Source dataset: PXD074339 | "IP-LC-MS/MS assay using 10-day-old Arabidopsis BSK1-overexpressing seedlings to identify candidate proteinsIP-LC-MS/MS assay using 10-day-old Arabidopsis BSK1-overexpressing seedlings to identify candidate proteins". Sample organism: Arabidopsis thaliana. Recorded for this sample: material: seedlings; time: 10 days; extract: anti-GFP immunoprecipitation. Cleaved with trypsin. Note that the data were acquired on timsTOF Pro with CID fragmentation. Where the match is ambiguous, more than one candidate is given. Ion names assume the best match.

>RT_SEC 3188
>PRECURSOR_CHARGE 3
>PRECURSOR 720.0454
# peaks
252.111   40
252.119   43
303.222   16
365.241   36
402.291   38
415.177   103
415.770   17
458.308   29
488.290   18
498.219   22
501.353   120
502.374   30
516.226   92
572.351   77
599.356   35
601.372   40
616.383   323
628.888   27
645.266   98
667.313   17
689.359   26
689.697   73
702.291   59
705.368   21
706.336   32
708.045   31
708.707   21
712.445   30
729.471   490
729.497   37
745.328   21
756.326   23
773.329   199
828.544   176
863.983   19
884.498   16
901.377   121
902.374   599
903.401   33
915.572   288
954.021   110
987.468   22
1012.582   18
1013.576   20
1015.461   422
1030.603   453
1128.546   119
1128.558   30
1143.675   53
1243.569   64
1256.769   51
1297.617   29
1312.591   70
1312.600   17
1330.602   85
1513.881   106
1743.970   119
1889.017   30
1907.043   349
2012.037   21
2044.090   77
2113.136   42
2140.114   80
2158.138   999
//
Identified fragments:
mz,ion
303.22,y2 +RK
402.29,y3 +V
501.35,y4 +V
616.38,y5 +D
729.47,y6 +L
365.24,y6++
828.54,y7 +V
915.57,y8 +S
1030.60,y9 +D
1143.68,y10 +I
572.35,y10++
1256.77,y11 +L
628.89,y11++
1513.88,y14 +GAE
1743.97,y16 +TE
1907.04,y17 +Y
954.02,y17++
2044.09,y18 +H
252.11,b2 +[+57.0215]-GH
415.18,b3 +Y
516.23,b4 +T
645.27,b5 +E
702.29,b6 +G
773.33,b7 +A
902.37,b8 +E
1015.46,b9 +L
1128.55,b10 +I
1243.57,b11 +D
1330.60,b12 +S
2012.04,b18
599.36,y5-NH3
712.45,y6-NH3
1012.58,y9-H2O
1013.58,y9-NH3
863.98,y16-NH3++
1889.02,y17-H2O
498.22,b4-H2O
1312.59,b12-H2O
706.34,b13-H2O++
987.47,a9
2158.14,parent
Proposed sequence: [+57.0215]-GHYTEGAELIDSVLDVVRK
Confidence in the match: 0.60
Could also be: GH[+57.0215]YTEGAELIDSVLDVVRK, 0.25
Localization is not certain.
Neutral mass: 2157.114 Da